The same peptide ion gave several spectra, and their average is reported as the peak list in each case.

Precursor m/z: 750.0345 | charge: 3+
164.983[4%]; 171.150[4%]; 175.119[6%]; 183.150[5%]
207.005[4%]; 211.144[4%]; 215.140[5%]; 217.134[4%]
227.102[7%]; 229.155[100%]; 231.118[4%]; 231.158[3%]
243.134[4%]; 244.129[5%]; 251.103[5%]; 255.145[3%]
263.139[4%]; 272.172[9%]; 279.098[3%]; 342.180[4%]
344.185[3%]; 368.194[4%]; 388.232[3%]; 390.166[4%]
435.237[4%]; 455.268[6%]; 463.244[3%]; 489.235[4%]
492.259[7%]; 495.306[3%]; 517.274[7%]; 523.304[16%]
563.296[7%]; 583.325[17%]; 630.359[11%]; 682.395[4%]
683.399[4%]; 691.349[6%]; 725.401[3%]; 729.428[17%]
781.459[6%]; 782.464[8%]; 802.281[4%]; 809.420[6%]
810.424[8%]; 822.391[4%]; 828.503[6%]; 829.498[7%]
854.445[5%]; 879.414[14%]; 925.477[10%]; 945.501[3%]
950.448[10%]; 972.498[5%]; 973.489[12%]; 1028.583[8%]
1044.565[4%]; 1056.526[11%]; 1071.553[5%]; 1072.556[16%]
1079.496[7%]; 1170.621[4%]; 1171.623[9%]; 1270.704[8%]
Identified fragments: 175.119 y1, 272.172 y2, 435.237 y3, 492.259 y4, 563.296 y5, 691.349 y6, 822.391 y7, 879.414 y8, 950.448 y9, 1079.496 y10, 368.194 b4, 725.401 b7, 854.445 b8, 925.477 b9, 1056.526 b10, 255.145 y2-17
First choice: PGVNPLFEAMIEAGMQAGYPR 0.99
Intensity explained: 22%
Cleavages seen: 15 of 20
Residues the ladder does not order: P1-N4, P5-F7

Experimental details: In terms of species, the sample is from Escherichia coli. Tandem mass spectra were obtained by HCD.